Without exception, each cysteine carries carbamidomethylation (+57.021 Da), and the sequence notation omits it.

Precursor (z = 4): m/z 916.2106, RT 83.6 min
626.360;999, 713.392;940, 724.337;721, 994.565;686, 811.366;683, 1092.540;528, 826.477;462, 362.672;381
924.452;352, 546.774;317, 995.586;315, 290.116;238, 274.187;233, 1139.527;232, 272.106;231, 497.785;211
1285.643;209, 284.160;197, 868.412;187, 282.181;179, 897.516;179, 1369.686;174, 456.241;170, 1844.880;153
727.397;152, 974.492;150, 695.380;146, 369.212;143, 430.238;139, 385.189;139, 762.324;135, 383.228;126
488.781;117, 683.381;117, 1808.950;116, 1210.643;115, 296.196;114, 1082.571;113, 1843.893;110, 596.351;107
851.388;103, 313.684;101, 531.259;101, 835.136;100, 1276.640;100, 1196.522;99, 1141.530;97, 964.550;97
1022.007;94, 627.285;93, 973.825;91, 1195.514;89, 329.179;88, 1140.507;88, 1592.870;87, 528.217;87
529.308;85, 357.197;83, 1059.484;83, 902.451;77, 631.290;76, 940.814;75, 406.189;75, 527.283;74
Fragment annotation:
ion	m/z
y2	274.187
y4	528.217
y5	627.285
y6	724.337
y6++	362.672
y7	811.366
y7++	406.189
y8	924.452
y10	1092.540
y10++	546.774
b3	290.116
b5	531.259
b7	762.324
b17	1843.893
b24++	1285.643
b26++	1369.686
y4-H3PO4	430.238
y5-H3PO4	529.308
y6-H3PO4	626.360
y6-H3PO4++	313.684
y7-H3PO4	713.392
y7-H3PO4++	357.197
y8-H3PO4	826.477
y9-H3PO4	897.516
y10-H3PO4	994.565
y10-H3PO4++	497.785
y12-H3PO4	1210.643
y16-H3PO4	1592.870
b3-H2O	272.106
b4-H2O	385.189
b24-H2O++	1276.640
int PAI	282.181
int SPV	284.160
int PVV	296.196
int SLQ	329.179
int PAIS	369.212
int SPVV	383.228
int PTEK	456.241
Peptide call: AMSLQCAPTEKPLSDTIKSPVVSEPAISPVSS(+79.97)VR (confidence 55%) or AMSLQCAPTEKPLSDTIKSPVVSEPAISPVS(+79.97)SVR (confidence 35%)
Localization is not certain.
From protein: Neurofilament protein (NF220, Q25388)
Residues: 671-704
Observed mass: 3660.813 Da

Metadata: Species in the dataset: Homo sapiens and Doryteuthis pealeii. Digestion of the proteins employed trypsin. Acquired on Orbitrap Exploris 480 with HCD.